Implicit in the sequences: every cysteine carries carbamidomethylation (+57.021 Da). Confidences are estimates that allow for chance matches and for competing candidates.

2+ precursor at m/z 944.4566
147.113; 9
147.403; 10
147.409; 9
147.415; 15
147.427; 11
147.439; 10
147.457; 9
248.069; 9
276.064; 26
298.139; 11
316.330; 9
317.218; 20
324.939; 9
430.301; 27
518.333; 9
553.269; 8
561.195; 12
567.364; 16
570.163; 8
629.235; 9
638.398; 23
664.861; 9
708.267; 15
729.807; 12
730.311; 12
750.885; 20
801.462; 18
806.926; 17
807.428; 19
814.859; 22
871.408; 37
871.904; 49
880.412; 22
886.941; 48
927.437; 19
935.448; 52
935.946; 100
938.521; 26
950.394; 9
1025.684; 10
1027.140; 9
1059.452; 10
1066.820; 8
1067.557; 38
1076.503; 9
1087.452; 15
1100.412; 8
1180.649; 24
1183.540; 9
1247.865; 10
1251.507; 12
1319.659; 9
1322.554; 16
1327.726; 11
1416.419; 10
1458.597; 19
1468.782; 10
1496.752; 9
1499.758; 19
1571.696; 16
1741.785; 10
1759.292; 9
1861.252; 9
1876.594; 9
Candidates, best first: {"DCLGDFIEHYAHLGLK": "almost certain"}
Mods: only the fixed ones; Formula: C85H126N22O25S; Share of listed intensity explained: 68%; Observed mass: 1886.899 Da; Order not fixed by the main ion series: G4-D5
Explained peaks: 147.113: y1, 248.069: a2, 276.064: b2, 317.218: y3, 430.301: y4, 561.195: b5, 567.364: y5, 638.398: y6, 708.267: b6, 729.807: b12^2+, 730.311: b12^2+ iso1, 801.462: y7, 806.926: y14^2+, 807.428: y14^2+ iso1, 814.859: b14^2+, 871.408: b15^2+, 871.904: b15^2+ iso1, 886.941: y15^2+, 935.448: parent-H2O^2+, 935.946: parent-NH3^2+, 938.521: y8, 950.394: b8, 1059.452: a9, 1067.557: y9, 1087.452: b9, 1180.649: y10, 1327.726: y11, 1458.597: b12, 1499.758: y13, 1571.696: b13, 1741.785: b15

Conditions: Recorded for this sample: run type: standard. The peptide ions were fragmented by HCD. No biological sample was used; the peptides were synthesised.